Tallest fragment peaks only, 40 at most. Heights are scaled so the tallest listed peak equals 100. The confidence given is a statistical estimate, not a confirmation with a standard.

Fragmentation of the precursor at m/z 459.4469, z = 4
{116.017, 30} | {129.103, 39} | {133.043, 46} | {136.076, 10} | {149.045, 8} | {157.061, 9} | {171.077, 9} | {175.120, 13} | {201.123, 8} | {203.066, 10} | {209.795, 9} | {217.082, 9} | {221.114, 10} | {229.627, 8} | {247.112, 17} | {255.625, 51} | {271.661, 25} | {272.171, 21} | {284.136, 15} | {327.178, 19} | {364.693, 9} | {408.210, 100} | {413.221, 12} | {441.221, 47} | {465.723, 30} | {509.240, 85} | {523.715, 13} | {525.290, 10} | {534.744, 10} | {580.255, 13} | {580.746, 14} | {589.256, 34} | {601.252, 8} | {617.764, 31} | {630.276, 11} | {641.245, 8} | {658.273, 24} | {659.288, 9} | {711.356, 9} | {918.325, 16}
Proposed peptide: (+26.02)-RGSNC(+57.02)GC(+57.02)SDSGENRPR (highly likely, 90%)
Precursor mass error: -0.5 ppm
Intensity explained: 67%
From protein: Uncharacterized protein (CD630_15810, Q186D6)
Residues: 41-56
Organism: Clostridioides difficile
Order not shown by the fragments: R1-S3, G11-E12, N13-R14
Identified fragments:
{116.017, 30} <none> | {129.103, 39} <none> | {133.043, 46} <imm C(cam)> | {136.076, 10} <none> | {149.045, 8} <none> | {157.061, 9} <none> | {171.077, 9} <none> | {175.120, 13} <y1> | {201.123, 8} <none> | {203.066, 10} <internal-SD> | {209.795, 9} <none> | {217.082, 9} <none> | {221.114, 10} <b4++> | {229.627, 8} <none> | {247.112, 17} <none> | {255.625, 51} <none> | {271.661, 25} <y4++> | {272.171, 21} <y2> | {284.136, 15} <none> | {327.178, 19} <b3> | {364.693, 9} <y6++> | {408.210, 100} <y7++> | {413.221, 12} <none> | {441.221, 47} <b4> | {465.723, 30} <y8++> | {509.240, 85} <y9++> | {523.715, 13} <none> | {525.290, 10} <y4-NH3> | {534.744, 10} <none> | {580.255, 13} <y10-H2O++> | {580.746, 14} <y10-NH3++> | {589.256, 34} <y10++> | {601.252, 8} <b5> | {617.764, 31} <y11++> | {630.276, 11} <a6> | {641.245, 8} <b6-NH3> | {658.273, 24} <b6> | {659.288, 9} <none> | {711.356, 9} <y6-NH3> | {918.325, 16} <none>

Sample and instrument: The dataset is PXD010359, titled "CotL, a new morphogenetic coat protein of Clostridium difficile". Organism: Clostridioides difficile 630. The sample: strain: 630; material: spores; extract: total spore proteins, urea 8 M. Cleaved with trypsin. Spectra from Q Exactive HF, fragmentation method HCD.